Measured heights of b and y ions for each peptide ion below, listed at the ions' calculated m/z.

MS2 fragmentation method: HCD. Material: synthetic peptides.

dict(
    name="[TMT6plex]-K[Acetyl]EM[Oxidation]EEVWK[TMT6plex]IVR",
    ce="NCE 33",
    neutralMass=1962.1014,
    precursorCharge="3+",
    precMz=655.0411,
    MZ=np.array([175.12, 515.34, 579.86, 400.28, 529.32, 895.00, 788.93, 934.44, 465.81, 403.20, 644.38, 845.47, 387.27, 717.90, 805.40, 274.19, 467.72, 930.61, 676.35, 782.42, 338.68]),
    relInt=np.array([100, 61, 36, 34, 24, 22, 15, 13, 11, 10, 10, 10, 9, 9, 9, 8, 8, 7, 5, 5, 4]),
    label=["y1", "y6^2+", "y7^2+", "b1", "b2", "b10^2+", "b8^2+", "b5", "y5^2+", "b4^2+", "y8^2+", "b9^2+", "y3", "y9^2+", "b4", "y2", "b5^2+", "y5", "b3", "y10^2+", "b3^2+"]
)

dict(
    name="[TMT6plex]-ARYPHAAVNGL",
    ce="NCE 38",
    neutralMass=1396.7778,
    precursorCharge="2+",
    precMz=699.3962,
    MZ=np.array([498.78, 463.26, 427.75, 605.34, 548.32, 633.85, 457.31, 854.48, 620.37, 925.52, 189.12, 301.21, 303.17, 717.42, 778.42, 996.56, 132.10, 681.37, 1095.63, 1097.59]),
    relInt=np.array([100, 71, 41, 37, 33, 13, 7, 7, 5, 4, 3, 3, 3, 3, 3, 3, 2, 2, 2, 1]),
    label=["b7^2+", "b6^2+", "b5^2+", "b9^2+", "b8^2+", "b10^2+", "b2", "b5", "b3", "b6", "y2", "b1", "y3", "b4", "y8", "b7", "y1", "y7", "b8", "y10"]
)

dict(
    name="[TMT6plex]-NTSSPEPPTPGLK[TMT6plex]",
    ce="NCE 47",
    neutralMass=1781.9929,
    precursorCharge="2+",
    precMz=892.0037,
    MZ=np.array([643.43, 344.21, 376.28, 445.26, 532.29, 619.32, 546.38, 845.42, 489.36, 938.59, 744.48, 841.53, 469.80, 716.38, 942.47]),
    relInt=np.array([100, 98, 74, 59, 58, 45, 21, 13, 12, 11, 8, 8, 2, 2, 2]),
    label=["y4", "b1", "y1", "b2", "b3", "b4", "y3", "b6", "y2", "y7", "y5", "y6", "y7^2+", "b5", "b7"]
)

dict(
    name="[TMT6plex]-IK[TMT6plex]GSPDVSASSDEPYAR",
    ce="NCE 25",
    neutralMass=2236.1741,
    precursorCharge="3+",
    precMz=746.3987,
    MZ=np.array([528.83, 801.94, 866.46, 635.31, 578.36, 1181.54, 506.27, 657.40, 422.79, 621.88, 924.41, 1082.47, 700.91, 995.44, 175.12, 837.37, 1032.04, 744.43, 1393.62, 947.97, 697.32, 750.34, 350.76, 844.57, 343.25, 379.27]),
    relInt=np.array([100, 87, 50, 46, 34, 33, 31, 27, 26, 22, 19, 17, 16, 12, 11, 11, 10, 8, 8, 7, 5, 5, 4, 4, 2, 2]),
    label=["b6^2+", "b12^2+", "b13^2+", "y5", "b7^2+", "y11", "y4", "b9^2+", "b4^2+", "b8^2+", "y8", "y10", "b10^2+", "y9", "y1", "y7", "b16^2+", "b11^2+", "y13", "y16^2+", "y13^2+", "y6", "b2^2+", "b4", "b1", "b3^2+"]
)

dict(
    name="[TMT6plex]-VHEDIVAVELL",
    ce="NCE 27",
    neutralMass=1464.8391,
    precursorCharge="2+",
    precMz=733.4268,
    MZ=np.array([611.34, 497.28, 546.82, 461.76, 667.88, 412.23, 245.19, 922.52, 993.56, 1092.63, 1221.67, 823.45, 374.23, 132.10, 710.37, 473.30]),
    relInt=np.array([100, 84, 35, 24, 11, 10, 8, 8, 7, 6, 5, 4, 3, 2, 2, 1]),
    label=["b9^2+", "b7^2+", "b8^2+", "b6^2+", "b10^2+", "b5^2+", "y2", "b6", "b7", "b8", "b9", "b5", "y3", "y1", "b4", "y4"]
)

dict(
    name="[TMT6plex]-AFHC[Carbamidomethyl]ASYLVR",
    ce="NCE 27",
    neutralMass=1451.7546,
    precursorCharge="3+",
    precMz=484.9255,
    MZ=np.array([637.37, 373.19, 708.40, 448.28, 585.33, 293.17, 868.43, 408.70, 550.33, 434.72, 175.12, 387.27, 452.22, 533.75, 301.21, 590.29, 503.25, 274.19, 576.78]),
    relInt=np.array([100, 87, 85, 78, 73, 57, 52, 42, 32, 28, 25, 16, 16, 12, 10, 10, 9, 7, 3]),
    label=["y5", "b4^2+", "y6", "b2", "b3", "b3^2+", "y7", "b5^2+", "y4", "y7^2+", "y1", "y3", "b6^2+", "b7^2+", "b1", "b8^2+", "y8^2+", "y2", "y9^2+"]
)

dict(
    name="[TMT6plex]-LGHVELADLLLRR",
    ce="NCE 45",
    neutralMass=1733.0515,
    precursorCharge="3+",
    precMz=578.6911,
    MZ=np.array([537.33, 175.12, 400.28, 269.17, 343.25, 383.23, 335.74, 318.71, 765.45, 636.40, 670.47, 444.30, 1064.59, 532.80, 439.77, 485.31, 557.39, 279.20, 331.22, 785.50, 856.54, 393.25, 475.29, 667.90, 696.41, 780.48, 878.53, 969.62, 166.11, 222.66, 1098.66]),
    relInt=np.array([100, 76, 66, 51, 36, 28, 24, 16, 13, 12, 9, 7, 7, 6, 5, 5, 5, 3, 3, 3, 3, 2, 2, 2, 2, 2, 2, 2, 1, 1, 1]),
    label=["b3", "y1", "b2", "b3^2+", "b1", "b5^2+", "y5^2+", "b4^2+", "b5", "b4", "y5", "y3", "b8", "b8^2+", "b6^2+", "y8^2+", "y4", "y4^2+", "y2", "y6", "y7", "y6^2+", "b7^2+", "y11^2+", "y12^2+", "b12^2+", "b6", "y8", "y2^2+", "y3^2+", "y9"]
)

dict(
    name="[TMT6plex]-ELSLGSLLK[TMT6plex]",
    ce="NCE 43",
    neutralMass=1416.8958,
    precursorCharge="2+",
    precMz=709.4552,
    MZ=np.array([359.21, 376.28, 559.33, 472.30, 489.36, 816.47, 746.50, 729.43, 672.41, 946.61, 602.44, 929.55, 689.48, 859.58, 1059.70, 1042.63]),
    relInt=np.array([100, 65, 48, 38, 31, 26, 25, 17, 14, 13, 12, 12, 10, 9, 8, 7]),
    label=["b1", "y1", "b3", "b2", "y2", "b6", "y5", "b5", "b4", "y7", "y3", "b7", "y4", "y6", "y8", "b8"]
)

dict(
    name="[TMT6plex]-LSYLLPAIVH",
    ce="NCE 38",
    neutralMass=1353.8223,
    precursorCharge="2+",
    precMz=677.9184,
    MZ=np.array([156.08, 819.52, 706.43, 255.15, 593.35, 987.61, 343.25, 430.29, 1100.69, 536.32, 916.57, 1199.76, 368.23]),
    relInt=np.array([100, 75, 68, 28, 28, 25, 10, 8, 8, 4, 4, 3, 2]),
    label=["y1", "b5", "b4", "y2", "b3", "b7", "b1", "b2", "b8", "y5", "b6", "b9", "y3"]
)

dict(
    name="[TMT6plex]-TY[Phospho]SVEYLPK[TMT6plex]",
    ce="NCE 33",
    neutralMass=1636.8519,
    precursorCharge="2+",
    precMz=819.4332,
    MZ=np.array([473.33, 1165.54, 1052.45, 889.39, 376.28, 586.41, 749.48, 760.35, 331.22, 878.52, 661.28, 574.25, 1064.62, 977.59, 1307.65]),
    relInt=np.array([100, 28, 25, 22, 15, 13, 11, 9, 8, 8, 7, 5, 3, 2, 2]),
    label=["y2", "b7", "b6", "b5", "y1", "y3", "y4", "b4", "b1", "y5", "b3", "b2", "y7", "y6", "y8"]
)